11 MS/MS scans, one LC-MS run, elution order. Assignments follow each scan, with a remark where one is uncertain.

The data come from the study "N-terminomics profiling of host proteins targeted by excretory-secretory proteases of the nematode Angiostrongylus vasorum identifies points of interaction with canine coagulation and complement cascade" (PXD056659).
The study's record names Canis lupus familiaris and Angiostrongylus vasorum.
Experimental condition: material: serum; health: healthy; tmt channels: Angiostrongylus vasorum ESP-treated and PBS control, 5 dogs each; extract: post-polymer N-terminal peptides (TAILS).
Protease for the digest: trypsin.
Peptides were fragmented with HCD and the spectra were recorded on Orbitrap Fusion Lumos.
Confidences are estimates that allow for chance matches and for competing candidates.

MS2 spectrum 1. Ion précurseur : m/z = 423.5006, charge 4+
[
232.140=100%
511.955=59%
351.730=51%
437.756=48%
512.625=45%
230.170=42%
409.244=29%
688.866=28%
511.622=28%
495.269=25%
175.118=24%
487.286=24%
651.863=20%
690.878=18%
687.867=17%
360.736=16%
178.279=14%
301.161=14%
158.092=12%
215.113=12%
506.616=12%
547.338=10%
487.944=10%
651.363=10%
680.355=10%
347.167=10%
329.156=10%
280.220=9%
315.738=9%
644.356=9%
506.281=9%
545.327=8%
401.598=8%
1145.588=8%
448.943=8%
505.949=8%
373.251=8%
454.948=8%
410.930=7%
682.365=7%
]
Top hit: (tmt)-K(tmt)DN(deam)GK(tmt)NNGR (prob. 75%) / (tmt)-K(tmt)DNGK(tmt)NN(deam)GR (prob. 25%)
Positional isomers that this scan does not fully resolve.
Peaks accounted for for the leading candidate: 158.092 [y1-NH3]; 175.118 [y1]; 215.113 [y2-NH3]; 230.170 [tag ion]; 232.140 [y2]; 329.156 [y3-NH3]; 351.730 [b2^2+]; 409.244 [b3^2+]; 437.756 [b4^2+]; 487.286 [b7^3+]; 495.269 [y7^2+]; 644.356 [int. N(deam)GK(tmt)N]

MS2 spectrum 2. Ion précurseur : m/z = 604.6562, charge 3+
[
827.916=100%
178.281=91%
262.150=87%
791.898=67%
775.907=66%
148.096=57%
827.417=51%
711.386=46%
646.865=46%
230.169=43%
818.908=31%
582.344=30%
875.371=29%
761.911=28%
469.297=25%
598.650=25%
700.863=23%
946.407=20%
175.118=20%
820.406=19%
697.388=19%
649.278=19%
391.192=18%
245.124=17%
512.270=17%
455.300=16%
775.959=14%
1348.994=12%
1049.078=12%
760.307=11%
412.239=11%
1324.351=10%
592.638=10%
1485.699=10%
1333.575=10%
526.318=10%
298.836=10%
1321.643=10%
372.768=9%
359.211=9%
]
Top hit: (tmt)-E(-h2o)APK(tmt)APEEEESR (prob. 60%)
Peaks accounted for: 175.118 [y1]; 230.169 [tag ion]; 245.124 [y2-NH3]; 262.150 [y2]; 391.192 [y3]; 412.239 [b2]; 469.297 [b5^2+]; 582.344 [b7^2+]; 598.650 [parent-H2O^3+]; 646.865 [b8^2+]; 649.278 [y5]; 700.863 [y10^2+]; 711.386 [b9^2+]; 760.307 [y6-H2O]; 775.907 [b10^2+]; 875.371 [y7]; 946.407 [y8]

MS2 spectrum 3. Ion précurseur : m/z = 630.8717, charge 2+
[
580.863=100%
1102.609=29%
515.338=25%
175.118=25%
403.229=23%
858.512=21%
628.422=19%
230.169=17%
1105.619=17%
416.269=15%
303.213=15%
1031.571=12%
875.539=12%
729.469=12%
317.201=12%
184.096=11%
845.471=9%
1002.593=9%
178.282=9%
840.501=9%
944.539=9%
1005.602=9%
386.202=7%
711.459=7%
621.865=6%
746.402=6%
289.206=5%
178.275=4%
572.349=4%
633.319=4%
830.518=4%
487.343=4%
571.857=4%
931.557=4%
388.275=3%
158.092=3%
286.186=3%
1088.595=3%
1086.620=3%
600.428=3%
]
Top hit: (tmt)-SVVLTEK(succ)R (prob. 90%)
Precursor mass error: +0.0 ppm
Peaks accounted for: 158.092 [y1-NH3]; 175.118 [y1]; 230.169 [tag ion]; 289.206 [a1]; 317.201 [b1]; 386.202 [y2-NH3]; 388.275 [a2]; 403.229 [y2]; 416.269 [b2]; 487.343 [a3]; 515.338 [b3]; 600.428 [a4]; 621.865 [parent-H2O^2+]; 628.422 [b4]; 633.319 [y4]; 711.459 [b5-H2O]; 729.469 [b5]; 746.402 [y5]; 830.518 [a6]; 840.501 [b6-H2O]; 845.471 [y6]; 858.512 [b6]; 944.539 [y7]; 1086.620 [b7]

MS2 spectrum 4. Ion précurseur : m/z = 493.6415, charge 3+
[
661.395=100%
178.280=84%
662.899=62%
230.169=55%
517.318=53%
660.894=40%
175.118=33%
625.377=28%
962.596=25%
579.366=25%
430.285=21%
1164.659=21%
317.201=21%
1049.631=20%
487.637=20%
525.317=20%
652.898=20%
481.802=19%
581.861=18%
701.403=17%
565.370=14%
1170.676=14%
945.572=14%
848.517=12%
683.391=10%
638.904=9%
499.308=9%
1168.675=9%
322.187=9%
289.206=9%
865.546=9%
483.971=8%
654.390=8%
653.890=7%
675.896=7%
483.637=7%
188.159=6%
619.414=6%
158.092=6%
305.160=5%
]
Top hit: (tmt)-SLSPSVK(tmt)FR (prob. 99%)
Precursor mass error: +0.3 ppm
Cleavage: one end was not made by the enzyme
Peaks accounted for: 158.092 [y1-NH3]; 175.118 [y1]; 230.169 [tag ion]; 289.206 [a1]; 305.160 [y2-NH3]; 317.201 [b1]; 322.187 [y2]; 430.285 [b2]; 481.802 [y6^2+]; 487.637 [parent-H2O^3+]; 499.308 [b3-H2O]; 517.318 [b3]; 525.317 [y7^2+]; 579.366 [b7^2+]; 581.861 [y8^2+]; 652.898 [b8^2+]; 683.391 [b5-H2O]; 701.403 [b5]; 848.517 [y5-NH3]; 865.546 [y5]; 945.572 [y6-NH3]; 962.596 [y6]; 1049.631 [y7]

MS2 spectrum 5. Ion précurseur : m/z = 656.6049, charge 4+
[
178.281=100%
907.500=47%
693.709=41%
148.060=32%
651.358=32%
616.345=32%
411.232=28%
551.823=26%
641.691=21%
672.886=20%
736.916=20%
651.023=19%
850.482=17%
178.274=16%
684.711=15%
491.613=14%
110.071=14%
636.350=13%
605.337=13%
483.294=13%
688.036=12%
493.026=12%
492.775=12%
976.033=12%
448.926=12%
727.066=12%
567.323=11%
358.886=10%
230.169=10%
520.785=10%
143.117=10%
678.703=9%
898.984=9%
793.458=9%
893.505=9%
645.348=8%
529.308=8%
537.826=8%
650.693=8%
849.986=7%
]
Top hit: (tmt)-SGFK(tmt)SHELQLNNHQVQGLE (prob. 99%)
Precursor mass error: -0.6 ppm
Cleavage: one end was not made by the enzyme
Peaks accounted for: 110.071 [immonium H]; 148.060 [y1]; 230.169 [tag ion]; 411.232 [b7^3+]; 448.926 [b8^3+]; 483.294 [b5^2+]; 491.613 [b9^3+]; 529.308 [b10^3+]; 551.823 [b6^2+]; 567.323 [b11^3+]; 605.337 [b12^3+]; 616.345 [b7^2+]; 651.023 [b13^3+]; 651.358 [b13^3+ isotope]; 672.886 [b8^2+]; 693.709 [b14^3+]; 736.916 [b9^2+]; 793.458 [b10^2+]; 850.482 [b11^2+]; 898.984 [b12-NH3^2+]; 907.500 [b12^2+]; 976.033 [b13^2+]

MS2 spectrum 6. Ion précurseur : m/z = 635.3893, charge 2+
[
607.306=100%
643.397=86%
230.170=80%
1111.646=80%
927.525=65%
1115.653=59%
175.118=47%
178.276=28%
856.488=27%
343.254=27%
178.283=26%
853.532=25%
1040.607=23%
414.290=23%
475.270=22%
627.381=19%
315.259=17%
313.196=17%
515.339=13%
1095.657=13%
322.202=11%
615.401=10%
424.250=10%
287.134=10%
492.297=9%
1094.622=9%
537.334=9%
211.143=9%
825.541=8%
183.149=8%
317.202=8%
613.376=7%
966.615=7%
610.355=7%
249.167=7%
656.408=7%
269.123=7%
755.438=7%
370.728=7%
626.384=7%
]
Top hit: (tmt)-LATQPLLER (prob. 99%)
Precursor mass error: -1.2 ppm
Cleavage: one end was not made by the enzyme
Peaks accounted for: 175.118 [y1]; 183.149 [int. PL-CO]; 211.143 [int. PL]; 230.170 [tag ion]; 287.134 [y2-NH3]; 315.259 [a1]; 343.254 [b1]; 414.290 [b2]; 515.339 [b3]; 610.355 [y5-NH3]; 615.401 [a4]; 626.384 [parent-H2O^2+]; 627.381 [y5]; 643.397 [b4]; 755.438 [y6]; 825.541 [a6]; 853.532 [b6]; 856.488 [y7]; 927.525 [y8]; 966.615 [b7]; 1095.657 [b8]

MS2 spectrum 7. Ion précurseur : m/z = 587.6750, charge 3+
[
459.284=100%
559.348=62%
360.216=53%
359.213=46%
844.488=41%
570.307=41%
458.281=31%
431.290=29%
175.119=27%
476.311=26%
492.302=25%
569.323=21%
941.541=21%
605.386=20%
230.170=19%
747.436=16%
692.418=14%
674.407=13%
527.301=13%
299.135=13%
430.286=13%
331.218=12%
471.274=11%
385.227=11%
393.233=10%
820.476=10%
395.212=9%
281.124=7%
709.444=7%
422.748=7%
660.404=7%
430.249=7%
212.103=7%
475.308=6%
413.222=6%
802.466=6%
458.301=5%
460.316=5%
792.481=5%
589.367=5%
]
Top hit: (tmt)-YVLSQPPSATVTLR (prob. 99%)
Precursor mass error: -0.2 ppm
Cleavage: one end was not made by the enzyme
Peaks accounted for: 175.119 [y1]; 230.170 [tag ion]; 393.233 [b1]; 422.748 [y8^2+]; 471.274 [y9^2+]; 492.302 [b2]; 570.307 [y11-NH3^2+]; 589.367 [y5]; 605.386 [b3]; 660.404 [y6]; 674.407 [b4-H2O]; 692.418 [b4]; 747.436 [y7]; 792.481 [a5]; 802.466 [b5-H2O]; 820.476 [b5]; 844.488 [y8]; 941.541 [y9]

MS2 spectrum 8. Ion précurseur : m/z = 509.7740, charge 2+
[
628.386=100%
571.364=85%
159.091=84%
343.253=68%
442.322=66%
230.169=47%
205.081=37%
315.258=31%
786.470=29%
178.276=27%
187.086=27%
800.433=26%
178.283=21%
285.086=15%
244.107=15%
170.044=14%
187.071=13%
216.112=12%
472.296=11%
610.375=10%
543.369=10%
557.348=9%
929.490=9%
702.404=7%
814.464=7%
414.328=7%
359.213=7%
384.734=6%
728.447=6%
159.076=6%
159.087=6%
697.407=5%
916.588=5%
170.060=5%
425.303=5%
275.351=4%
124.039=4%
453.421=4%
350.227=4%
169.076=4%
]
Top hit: (tmt)-IVEGWDA (prob. 98%)
Precursor mass error: +0.0 ppm
Cleavage: one end was not made by the enzyme
Peaks accounted for: 159.091 [immonium W]; 187.071 [y2-H2O]; 205.081 [y2]; 216.112 [int. GW-CO]; 230.169 [tag ion]; 244.107 [int. GW]; 315.258 [a1]; 343.253 [b1]; 414.328 [a2]; 442.322 [b2]; 543.369 [a3]; 571.364 [b3]; 610.375 [b4-H2O]; 628.386 [b4]; 786.470 [a5]; 814.464 [b5]; 929.490 [b6]

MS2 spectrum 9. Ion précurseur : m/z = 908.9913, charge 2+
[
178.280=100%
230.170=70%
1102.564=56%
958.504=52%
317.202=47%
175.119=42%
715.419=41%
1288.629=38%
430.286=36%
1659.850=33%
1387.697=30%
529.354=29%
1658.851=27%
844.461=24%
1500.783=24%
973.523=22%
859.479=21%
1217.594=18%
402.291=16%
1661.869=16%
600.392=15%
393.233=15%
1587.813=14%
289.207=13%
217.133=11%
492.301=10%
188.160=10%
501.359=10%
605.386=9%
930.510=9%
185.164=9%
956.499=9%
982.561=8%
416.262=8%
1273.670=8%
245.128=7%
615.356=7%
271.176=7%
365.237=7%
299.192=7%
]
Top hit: (tmt)-SLVADENPFAQGALR (prob. 99%)
Precursor mass error: -0.1 ppm
Cleavage: one end was not made by the enzyme
Peaks accounted for: 175.119 [y1]; 217.133 [int. PF-CO]; 230.170 [tag ion]; 245.128 [int. PF]; 271.176 [y2-NH3]; 289.207 [a1]; 317.202 [b1]; 402.291 [a2]; 416.262 [y4]; 430.286 [b2]; 501.359 [a3]; 529.354 [b3]; 600.392 [b4]; 615.356 [y6]; 715.419 [b5]; 844.461 [b6]; 859.479 [y8]; 930.510 [a7]; 956.499 [y9-NH3]; 958.504 [b7]; 973.523 [y9]; 1102.564 [y10]; 1217.594 [y11]; 1273.670 [b10]; 1288.629 [y12]; 1387.697 [y13]; 1500.783 [y14]

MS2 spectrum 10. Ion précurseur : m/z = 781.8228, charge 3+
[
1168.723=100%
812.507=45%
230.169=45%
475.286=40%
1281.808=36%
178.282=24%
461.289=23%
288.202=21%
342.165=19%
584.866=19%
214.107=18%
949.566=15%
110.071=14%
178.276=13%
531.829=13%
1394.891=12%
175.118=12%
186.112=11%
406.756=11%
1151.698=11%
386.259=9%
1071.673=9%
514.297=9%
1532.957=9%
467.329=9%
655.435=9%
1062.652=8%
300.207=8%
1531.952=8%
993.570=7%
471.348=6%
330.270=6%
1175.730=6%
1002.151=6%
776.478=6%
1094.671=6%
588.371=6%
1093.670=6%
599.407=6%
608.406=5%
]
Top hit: (tmt)-LQIK(succ)HLLPVTK(tmt)PEIR (prob. 85%)
Precursor mass error: +0.4 ppm
Peaks accounted for: 110.071 [immonium H]; 175.118 [y1]; 230.169 [tag ion]; 288.202 [y2]; 406.756 [b4^2+]; 461.289 [int. HLLP]; 475.286 [b5^2+]; 514.297 [y4]; 531.829 [b6^2+]; 584.866 [y8^2+]; 588.371 [b7^2+]; 655.435 [int. PVTK(tmt)]; 812.507 [b4]; 949.566 [b5]; 1062.652 [b6]; 1071.673 [y7]; 1151.698 [y8-NH3]; 1168.723 [y8]; 1175.730 [b7]; 1281.808 [y9]; 1394.891 [y10]; 1531.952 [y11]; 1532.957 [y11 isotope]

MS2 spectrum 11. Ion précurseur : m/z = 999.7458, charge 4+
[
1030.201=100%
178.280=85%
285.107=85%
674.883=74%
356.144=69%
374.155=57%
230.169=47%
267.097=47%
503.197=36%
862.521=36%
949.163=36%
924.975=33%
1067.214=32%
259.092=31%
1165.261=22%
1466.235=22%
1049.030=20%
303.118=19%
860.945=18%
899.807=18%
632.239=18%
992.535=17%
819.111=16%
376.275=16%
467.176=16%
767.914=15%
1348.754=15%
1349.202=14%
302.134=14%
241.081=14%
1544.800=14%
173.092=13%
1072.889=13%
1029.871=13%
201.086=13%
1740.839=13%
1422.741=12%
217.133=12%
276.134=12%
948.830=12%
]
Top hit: (tmt)-TTAEEFQPFFNEK(succ)TFGAGEADC(cam)GLRPLFEK(tmt) with an M+1 precursor (prob. 40%)
Peaks accounted for: 230.169 [tag ion]; 376.275 [y1]; 674.883 [y9^2+]; 767.914 [y11^2+]; 860.945 [y13^2+]; 862.521 [y5]; 924.975 [y15^2+]; 1049.030 [y17^2+]; 1348.754 [y9]